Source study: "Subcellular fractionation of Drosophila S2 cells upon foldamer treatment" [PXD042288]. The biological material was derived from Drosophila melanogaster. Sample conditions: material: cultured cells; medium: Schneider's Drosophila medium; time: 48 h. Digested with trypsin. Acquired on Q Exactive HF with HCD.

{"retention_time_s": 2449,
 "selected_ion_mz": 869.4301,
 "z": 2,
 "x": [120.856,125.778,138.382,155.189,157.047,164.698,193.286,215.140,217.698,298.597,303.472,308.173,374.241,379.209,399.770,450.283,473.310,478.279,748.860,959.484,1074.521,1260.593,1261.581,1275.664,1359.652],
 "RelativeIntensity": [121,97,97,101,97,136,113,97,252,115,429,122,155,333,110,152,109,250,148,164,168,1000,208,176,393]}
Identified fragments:
374.241  y4
473.310  y5 +V
959.484  y9
1074.521  y10 +D
1260.593  y11 +W
1359.652  y12 +V
748.860  y13(2+) +H
379.209  b4
478.279  b5 +V
450.283  a5
308.173  internal VAH
Assignment: AVAHVWDNEQDVGGLK
Posterior probability: 90%
Formula: C76H116N22O25
Calculated monoisotopic mass: 1736.8482 Da
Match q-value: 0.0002
Organism: Drosophila melanogaster